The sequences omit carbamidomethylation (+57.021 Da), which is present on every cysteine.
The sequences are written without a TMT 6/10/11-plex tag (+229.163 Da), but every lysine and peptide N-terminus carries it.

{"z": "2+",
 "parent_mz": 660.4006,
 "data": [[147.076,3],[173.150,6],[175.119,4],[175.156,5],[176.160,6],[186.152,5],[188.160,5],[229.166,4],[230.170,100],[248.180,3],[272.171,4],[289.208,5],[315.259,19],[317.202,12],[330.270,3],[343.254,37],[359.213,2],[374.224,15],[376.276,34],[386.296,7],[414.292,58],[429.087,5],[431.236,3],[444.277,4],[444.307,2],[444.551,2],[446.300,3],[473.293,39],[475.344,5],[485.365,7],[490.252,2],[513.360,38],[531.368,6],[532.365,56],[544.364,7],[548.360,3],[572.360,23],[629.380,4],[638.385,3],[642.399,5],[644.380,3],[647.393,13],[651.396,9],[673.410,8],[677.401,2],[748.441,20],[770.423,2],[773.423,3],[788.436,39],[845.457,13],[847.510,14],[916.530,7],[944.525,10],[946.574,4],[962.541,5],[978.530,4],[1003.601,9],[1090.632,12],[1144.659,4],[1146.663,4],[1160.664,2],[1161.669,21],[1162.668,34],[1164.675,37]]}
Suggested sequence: SGVVTDGVK [secure]
PTMs: only the fixed ones | Molecular formula: C52[13C]8H104N12[15N]2O18 | Calculated mass: 1318.7862 Da | Precursor mass error: +0.3 ppm | Backbone bonds with an ion: 8 of 8 | Protein's organism: Rattus norvegicus | Observed mass: 1318.787 Da
Peak identities:
230.170: tag ion
289.208: a1
317.202: b1
374.224: b2
376.276: y1
473.293: b3
475.344: y2
532.365: y3
544.364: a4
572.360: b4
629.380: y4-H2O
647.393: y4
651.396: precursor-H2O++
673.410: b5
748.441: y5
770.423: b6-H2O
788.436: b6
845.457: b7
847.510: y6
916.530: a8
944.525: b8
946.574: y7
1003.601: y8

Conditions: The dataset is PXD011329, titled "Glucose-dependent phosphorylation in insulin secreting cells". Organism(s): Rattus norvegicus. Conditions of this sample: strain: INS-1E; material: cell lysate; medium: Krebs-Ringer bicarbonate HEPES buffer; multiplexed conditions: high glucose 16.7 mM and low glucose 2.5 mM at 5, 30 and 60 min. Protease used: trypsin. Which instrument? LTQ Orbitrap Elite.